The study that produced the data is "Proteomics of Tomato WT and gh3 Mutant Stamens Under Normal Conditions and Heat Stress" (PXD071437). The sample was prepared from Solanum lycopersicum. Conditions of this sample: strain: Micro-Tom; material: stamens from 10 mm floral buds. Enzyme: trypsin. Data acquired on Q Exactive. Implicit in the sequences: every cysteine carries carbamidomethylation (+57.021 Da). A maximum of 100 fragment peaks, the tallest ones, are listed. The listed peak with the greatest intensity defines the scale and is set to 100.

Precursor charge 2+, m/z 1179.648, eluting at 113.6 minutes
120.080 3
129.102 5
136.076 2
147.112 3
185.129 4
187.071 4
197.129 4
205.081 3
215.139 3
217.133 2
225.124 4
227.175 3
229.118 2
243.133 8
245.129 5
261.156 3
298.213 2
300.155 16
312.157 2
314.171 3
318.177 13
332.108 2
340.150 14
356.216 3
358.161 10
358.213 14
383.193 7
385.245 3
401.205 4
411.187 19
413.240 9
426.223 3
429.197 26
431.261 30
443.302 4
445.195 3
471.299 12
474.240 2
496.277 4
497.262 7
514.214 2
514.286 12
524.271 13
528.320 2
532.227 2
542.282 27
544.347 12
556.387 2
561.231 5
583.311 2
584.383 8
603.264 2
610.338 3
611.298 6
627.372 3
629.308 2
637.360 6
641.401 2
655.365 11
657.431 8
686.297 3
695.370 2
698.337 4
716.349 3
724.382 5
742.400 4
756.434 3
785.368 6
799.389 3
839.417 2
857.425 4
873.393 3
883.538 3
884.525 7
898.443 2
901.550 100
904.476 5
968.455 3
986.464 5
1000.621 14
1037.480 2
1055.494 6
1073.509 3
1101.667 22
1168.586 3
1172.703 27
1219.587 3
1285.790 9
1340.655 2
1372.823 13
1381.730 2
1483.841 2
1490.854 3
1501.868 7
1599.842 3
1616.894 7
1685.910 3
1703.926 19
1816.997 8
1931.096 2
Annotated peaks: {"147.112": "y1", "261.156": "y2", "318.177": "y3", "431.261": "y4", "544.347": "y5", "657.431": "y6", "901.550": "y8", "1000.621": "y9", "1101.667": "y10", "1172.703": "y11", "1285.790": "y12", "1372.823": "y13", "1501.868": "y14", "1616.894": "y15", "1703.926": "y16", "1816.997": "y17", "243.133": "b2", "358.161": "b3", "429.197": "b4", "542.282": "b5", "655.365": "b6", "742.400": "b7", "857.425": "b8", "986.464": "b9", "1073.509": "b10", "129.102": "y1-H2O", "884.525": "y8-NH3", "1483.841": "y14-H2O", "1685.910": "y16-H2O", "225.124": "b2-H2O", "340.150": "b3-H2O", "411.187": "b4-H2O", "524.271": "b5-H2O", "637.360": "b6-H2O", "724.382": "b7-H2O", "839.417": "b8-H2O", "968.455": "b9-H2O", "1055.494": "b10-H2O", "1168.586": "b11-H2O", "1340.655": "b13-H2O", "215.139": "a2", "401.205": "a4", "514.286": "a5", "627.372": "a6", "185.129": "internal AL", "187.071": "internal DA", "197.129": "internal VP", "217.133": "internal PF-CO", "227.175": "internal LL", "229.118": "internal LD", "245.129": "internal PF", "298.213": "internal ALL", "300.155": "internal LDA", "332.108": "internal SDE", "358.213": "internal PFL", "385.245": "internal ALLS", "413.240": "internal LDAL", "445.195": "internal LSDE", "471.299": "internal PFLI", "584.383": "internal PFLIL", "641.401": "internal PFLILG", "120.080": "F immonium"}
Leading candidate: ELDALLSDESLATVPFLILGNK
Match confidence: confident, 99%
Mods: none
Monoisotopic mass: 2357.2730 Da
Intensity explained: 83%